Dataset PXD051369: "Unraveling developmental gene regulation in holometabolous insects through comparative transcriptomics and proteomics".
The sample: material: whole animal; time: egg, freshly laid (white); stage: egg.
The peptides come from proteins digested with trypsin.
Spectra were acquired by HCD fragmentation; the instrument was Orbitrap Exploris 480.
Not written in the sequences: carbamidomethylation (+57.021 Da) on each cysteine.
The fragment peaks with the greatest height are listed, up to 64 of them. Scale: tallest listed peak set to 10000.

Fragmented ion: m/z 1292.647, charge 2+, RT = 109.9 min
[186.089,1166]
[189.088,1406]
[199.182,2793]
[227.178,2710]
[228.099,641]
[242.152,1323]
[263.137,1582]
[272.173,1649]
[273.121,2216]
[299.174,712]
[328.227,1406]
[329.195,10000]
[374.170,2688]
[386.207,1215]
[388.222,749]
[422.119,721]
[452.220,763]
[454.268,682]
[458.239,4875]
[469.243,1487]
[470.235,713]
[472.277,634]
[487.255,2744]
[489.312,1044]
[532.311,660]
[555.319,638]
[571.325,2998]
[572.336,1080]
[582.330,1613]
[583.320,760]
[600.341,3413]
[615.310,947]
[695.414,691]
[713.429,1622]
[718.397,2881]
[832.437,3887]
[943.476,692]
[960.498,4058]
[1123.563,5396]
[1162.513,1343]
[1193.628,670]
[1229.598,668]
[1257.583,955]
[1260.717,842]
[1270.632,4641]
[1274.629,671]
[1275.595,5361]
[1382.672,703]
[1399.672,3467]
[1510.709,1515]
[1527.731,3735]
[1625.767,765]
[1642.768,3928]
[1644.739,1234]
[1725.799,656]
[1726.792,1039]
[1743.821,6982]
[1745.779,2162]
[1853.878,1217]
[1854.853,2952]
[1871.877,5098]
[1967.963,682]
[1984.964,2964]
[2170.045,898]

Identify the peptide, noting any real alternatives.
LITSGQLQTDQEFYQNFIEGPR (0.99)

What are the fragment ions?
int GQ: 186.089
int TS: 189.088
a2: 199.182
b2: 227.178
int QL: 242.152
y2: 272.173
int SGQ: 273.121
int GQL: 299.174
b3: 328.227
y3: 329.195
int TSGQ: 374.170
int SGQL: 386.207
b5-H2O: 454.268
y4: 458.239
b5: 472.277
y5: 571.325
b6-H2O: 582.330
b6-NH3: 583.320
b6: 600.341
b7-H2O: 695.414
b7: 713.429
y6: 718.397
y7: 832.437
y8-NH3: 943.476
y8: 960.498
y9: 1123.563
y10: 1270.632
y11: 1399.672
y12-NH3: 1510.709
y12: 1527.731
y13: 1642.768
y14-H2O: 1725.799
y14-NH3: 1726.792
y14: 1743.821
y15-H2O: 1853.878
y15-NH3: 1854.853
y15: 1871.877
y16: 1984.964
y18: 2170.045

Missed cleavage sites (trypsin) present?
No missed sites.